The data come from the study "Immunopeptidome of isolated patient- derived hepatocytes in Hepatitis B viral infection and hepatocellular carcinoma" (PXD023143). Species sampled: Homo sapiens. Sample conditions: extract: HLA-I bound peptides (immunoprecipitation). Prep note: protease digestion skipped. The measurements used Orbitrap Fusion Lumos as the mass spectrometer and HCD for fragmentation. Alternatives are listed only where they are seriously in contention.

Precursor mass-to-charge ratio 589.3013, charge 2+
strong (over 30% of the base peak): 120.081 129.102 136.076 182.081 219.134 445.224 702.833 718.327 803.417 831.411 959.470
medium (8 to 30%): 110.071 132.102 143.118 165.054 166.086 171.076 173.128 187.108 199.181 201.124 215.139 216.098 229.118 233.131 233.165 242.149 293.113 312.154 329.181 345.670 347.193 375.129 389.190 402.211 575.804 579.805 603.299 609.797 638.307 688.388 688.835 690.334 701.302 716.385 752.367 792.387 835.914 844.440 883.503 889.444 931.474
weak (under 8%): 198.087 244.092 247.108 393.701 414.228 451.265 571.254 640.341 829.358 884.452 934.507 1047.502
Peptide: DQRNGFIQSL (99%)
Modifications: none; Error: -0.6 ppm; Cleavages seen: 6 of 9; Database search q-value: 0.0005; Source protein: Immunoglobulin G-binding protein A (spa, P38507); Protein positions: 59-68; Organism: Staphylococcus aureus; Observed mass: 1176.588 Da; Residues whose order the peaks leave open: D1-Q2, R3-G5
Labelled peaks:
132.102 y1 +L
219.134 y2 +S
347.193 y3 +Q
934.507 y8
244.092 b2 +DQ
571.254 b5 +RNG
718.327 b6 +F
831.411 b7 +I
959.470 b8 +Q
201.124 y2-H2O
329.181 y3-H2O
701.302 b6-NH3
216.098 a2
690.334 a6
803.417 a7
931.474 a8
120.081 immonium F